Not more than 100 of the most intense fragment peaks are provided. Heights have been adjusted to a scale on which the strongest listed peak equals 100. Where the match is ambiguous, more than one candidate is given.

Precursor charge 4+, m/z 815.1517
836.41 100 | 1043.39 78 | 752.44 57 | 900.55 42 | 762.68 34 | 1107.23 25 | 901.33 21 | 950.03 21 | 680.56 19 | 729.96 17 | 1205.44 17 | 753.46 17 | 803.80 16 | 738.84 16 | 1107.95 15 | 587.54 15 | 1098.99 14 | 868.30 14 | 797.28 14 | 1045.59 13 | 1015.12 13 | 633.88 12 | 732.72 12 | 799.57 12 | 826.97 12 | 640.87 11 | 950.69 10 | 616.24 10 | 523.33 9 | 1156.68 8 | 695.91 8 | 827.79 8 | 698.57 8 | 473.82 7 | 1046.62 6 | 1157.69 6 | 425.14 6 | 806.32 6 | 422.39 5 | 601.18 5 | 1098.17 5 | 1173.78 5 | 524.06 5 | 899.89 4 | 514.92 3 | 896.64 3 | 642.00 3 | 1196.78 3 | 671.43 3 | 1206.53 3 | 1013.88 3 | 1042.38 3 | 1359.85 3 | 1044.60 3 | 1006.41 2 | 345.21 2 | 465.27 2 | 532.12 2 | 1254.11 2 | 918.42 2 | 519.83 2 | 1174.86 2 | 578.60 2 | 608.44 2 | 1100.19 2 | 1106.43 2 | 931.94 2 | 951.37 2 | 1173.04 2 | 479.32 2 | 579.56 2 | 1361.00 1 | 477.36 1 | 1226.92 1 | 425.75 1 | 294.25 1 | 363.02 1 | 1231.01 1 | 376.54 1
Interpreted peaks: y10++ 519.83, y12++ +NQ 640.87, y13++ +D 698.57, y15++ +GA 762.68, y16++ +E 826.97, y17++ +M[Oxidation] 900.55, y18++ +V 950.03, y18+++ 633.88, y20++ +GE 1043.39, y20+++ 695.91, y21++ +Q 1107.23, y22++ +V 1156.68, y23++ +P 1205.44, y24+++ +P 836.41, b6 752.44, b8++ +PP 473.82, b9 +V 1045.59, b10 +Q 1173.78, b10++ 587.54, b11++ +G 616.24, b12 +E 1359.85, b12++ 680.56, b13++ +V 729.96, b16++ +M[Oxidation]EG 896.64, b17++ +A 931.94, b9++ or a4 523.33, y23+++ or b14++ 803.80, b15++ or y25-H2O+++ 868.30, b6 isotope 753.46, b10 isotope 1174.86, b12 isotope 1361.00
Suggested sequence: R[Label:13C(6)]PQYSNPPVQGEVM[Oxidation]EGADNQGAGEQGR[Label:13C(6)]PVR[Label:13C(6)] - high
Modified residues: a heavy SILAC label on R1, oxidation on M14, a heavy SILAC label on R27 and a heavy SILAC label on R30
Elemental formula: C115[13C]18H211N45O48S
Calculated mass: 3256.5778 Da
Precursor mass error: -0.0 ppm
Matched intensity: 71%
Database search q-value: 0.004
Protein: Y-box-binding protein 1 (YBX1, P67809)
Position in protein: 205-234
Organism: Homo sapiens
Neutral mass: 3256.578 Da
Order not shown by the fragments: R1-N6, N19-Q20, G21-R30

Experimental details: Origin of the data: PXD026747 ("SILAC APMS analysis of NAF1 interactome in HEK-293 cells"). The sample was sourced from Homo sapiens. Proteins were proteolysed with trypsin. Instrument of acquisition: LTQ Orbitrap Elite. Fragments were measured at unit resolution, so match them within 0.5 m/z.